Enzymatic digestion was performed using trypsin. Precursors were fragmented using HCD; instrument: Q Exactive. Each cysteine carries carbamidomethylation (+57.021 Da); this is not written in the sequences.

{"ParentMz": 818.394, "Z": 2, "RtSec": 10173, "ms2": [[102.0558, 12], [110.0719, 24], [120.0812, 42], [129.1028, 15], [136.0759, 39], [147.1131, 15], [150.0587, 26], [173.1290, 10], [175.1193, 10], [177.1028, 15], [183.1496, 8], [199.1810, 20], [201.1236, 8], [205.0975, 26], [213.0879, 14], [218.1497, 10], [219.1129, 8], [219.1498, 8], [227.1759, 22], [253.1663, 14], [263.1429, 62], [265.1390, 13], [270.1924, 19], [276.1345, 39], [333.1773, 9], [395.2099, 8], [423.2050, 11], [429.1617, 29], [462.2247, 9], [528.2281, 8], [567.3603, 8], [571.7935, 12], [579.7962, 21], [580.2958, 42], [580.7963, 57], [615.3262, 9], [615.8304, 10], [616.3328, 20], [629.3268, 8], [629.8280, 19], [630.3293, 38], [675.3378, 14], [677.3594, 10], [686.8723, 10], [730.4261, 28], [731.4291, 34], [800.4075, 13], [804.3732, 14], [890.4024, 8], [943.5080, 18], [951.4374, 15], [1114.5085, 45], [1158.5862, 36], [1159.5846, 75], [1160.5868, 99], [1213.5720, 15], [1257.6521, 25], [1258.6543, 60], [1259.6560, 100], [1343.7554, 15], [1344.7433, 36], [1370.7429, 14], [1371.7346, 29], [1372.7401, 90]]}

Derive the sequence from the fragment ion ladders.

Taking the precursor at m/z 818.394 with its charge of 2+, we get a neutral mass of 1634.773 Da.

From a start of water plus a proton (19.018), the y ions read from the C-terminal end:
y1 147.1131: +128.0953 = K
y2 218.1497: +71.0366 = A
y3 333.1773: +115.0276 = D
y4 462.2247: +129.0474 = E
y6 675.3378: +213.1131 = possibly G + R, or N + V (order not shown)
y7 804.3732: +129.0354 = E
y8 951.4374: +147.0642 = F
y9 1114.5085: +163.0711 = Y
y10 1213.5720: +99.0635 = V
Between the last y ion and the whole peptide (MH+): 422.21 = residues left unassigned

b series (read from the N-terminus; start 1.007, a proton):
b2 205.0975: +204.0902 = possibly F + G (order not shown)
b3 276.1345: +71.0370 = A
b4 423.2050: +147.0705 = F

Combined: (204.0902 Da)AFVYFE(213.1131 Da)EDAK. These steps give only the mass of each gap.

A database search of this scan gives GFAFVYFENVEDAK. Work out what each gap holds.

Gap 204.0902 -> GF (204.090)
Gap 213.1131 -> NV (213.111)
Peptide mass: 1634.762 Da (calculated).

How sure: high
Annotated peaks:
102.0558 → immonium E
120.0812 → immonium F
129.1028 → y1-H2O
136.0759 → immonium Y
147.1131 → y1
177.1028 → a2
201.1236 → y2-NH3
205.0975 → b2
218.1497 → y2
276.1345 → b3
333.1773 → y3
395.2099 → a4
423.2050 → b4
462.2247 → y4
675.3378 → y6
804.3732 → y7
951.4374 → y8
1114.5085 → y9
1213.5720 → y10